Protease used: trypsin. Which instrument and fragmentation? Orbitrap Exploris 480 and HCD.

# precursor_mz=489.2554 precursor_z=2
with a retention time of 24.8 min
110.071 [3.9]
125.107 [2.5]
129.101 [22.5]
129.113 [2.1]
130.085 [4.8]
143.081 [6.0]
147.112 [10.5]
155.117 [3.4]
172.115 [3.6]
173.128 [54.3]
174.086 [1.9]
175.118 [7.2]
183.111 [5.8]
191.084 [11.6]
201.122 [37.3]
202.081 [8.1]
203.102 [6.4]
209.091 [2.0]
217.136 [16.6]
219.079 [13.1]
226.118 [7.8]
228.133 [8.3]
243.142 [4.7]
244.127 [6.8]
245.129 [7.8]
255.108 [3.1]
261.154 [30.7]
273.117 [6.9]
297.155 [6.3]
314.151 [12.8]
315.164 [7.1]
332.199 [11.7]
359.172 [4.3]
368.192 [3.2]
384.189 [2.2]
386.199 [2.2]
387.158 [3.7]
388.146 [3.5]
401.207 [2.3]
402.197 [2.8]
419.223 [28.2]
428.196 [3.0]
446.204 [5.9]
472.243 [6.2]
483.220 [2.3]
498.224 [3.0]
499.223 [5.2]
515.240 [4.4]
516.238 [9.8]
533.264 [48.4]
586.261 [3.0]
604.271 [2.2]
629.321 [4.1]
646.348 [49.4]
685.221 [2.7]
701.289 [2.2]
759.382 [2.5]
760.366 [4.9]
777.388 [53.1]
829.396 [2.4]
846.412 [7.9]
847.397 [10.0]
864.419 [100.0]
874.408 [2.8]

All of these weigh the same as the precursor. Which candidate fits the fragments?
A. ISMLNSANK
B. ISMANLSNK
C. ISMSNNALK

A

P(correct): 0.99
Identified fragments: y1-H2O 129.101, y1-NH3 130.085, y1 147.112, a2 173.128, int(NS-CO) 174.086, b2-H2O 183.111, int(SM-CO) 191.084, b2 201.122, int(NS) 202.081, int(ML-CO) 217.136, int(SM) 219.079, int(LN) 228.133, y2-H2O 243.142, y2-NH3 244.127, int(ML) 245.129, int(NSA-H2O) 255.108, y2 261.154, int(NSA) 273.117, b3-H2O 314.151, y3-NH3 315.164, int(MLN) 359.172, int(LNSA) 386.199, int(NSAN) 387.158, y4-NH3 402.197, y4 419.223, int(SMLN) 446.204, y5-NH3 516.238, y5 533.264, y6-NH3 629.321, y6 646.348, y7-H2O 759.382, y7-NH3 760.366, y7 777.388, y8-H2O 846.412, y8-NH3 847.397, y8 864.419